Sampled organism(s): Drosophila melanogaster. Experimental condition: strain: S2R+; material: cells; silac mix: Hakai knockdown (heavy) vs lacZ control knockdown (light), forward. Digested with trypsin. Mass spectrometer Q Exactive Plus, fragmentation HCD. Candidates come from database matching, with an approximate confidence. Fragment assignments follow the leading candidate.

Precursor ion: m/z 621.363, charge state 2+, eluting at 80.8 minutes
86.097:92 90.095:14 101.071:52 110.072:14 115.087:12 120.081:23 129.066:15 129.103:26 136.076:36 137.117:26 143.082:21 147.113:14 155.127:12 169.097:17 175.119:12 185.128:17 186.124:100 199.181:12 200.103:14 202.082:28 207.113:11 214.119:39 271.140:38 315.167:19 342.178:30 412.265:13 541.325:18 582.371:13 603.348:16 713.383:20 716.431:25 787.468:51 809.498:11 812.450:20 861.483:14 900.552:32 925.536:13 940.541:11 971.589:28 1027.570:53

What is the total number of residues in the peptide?
A total of 13 residues.

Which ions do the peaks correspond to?
86.097 (immonium L/I), 101.071 (immonium Q), 115.087 (a2), 129.103 (y1-H2O), 143.082 (b2), 147.113 (y1), 271.140 (b3), 315.167 (internal NIS), 342.178 (b4), 541.325 (y11-H2O++), 603.348 (y6), 716.431 (y7), 787.468 (y8), 900.552 (y9), 971.589 (y10)

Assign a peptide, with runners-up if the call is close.
  AAQALAINISAAK | near certain

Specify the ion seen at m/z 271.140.
m/z 271.140 represents b3, namely the first 3 residues (AAQ), charge 1+.

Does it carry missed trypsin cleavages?
No.

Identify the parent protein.
Chaperonin containing TCP1 subunit 6 (CCT6, Q9VXQ5), residues 16 to 28.

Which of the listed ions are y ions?
y1, y6, y7, y8, y9 and y10.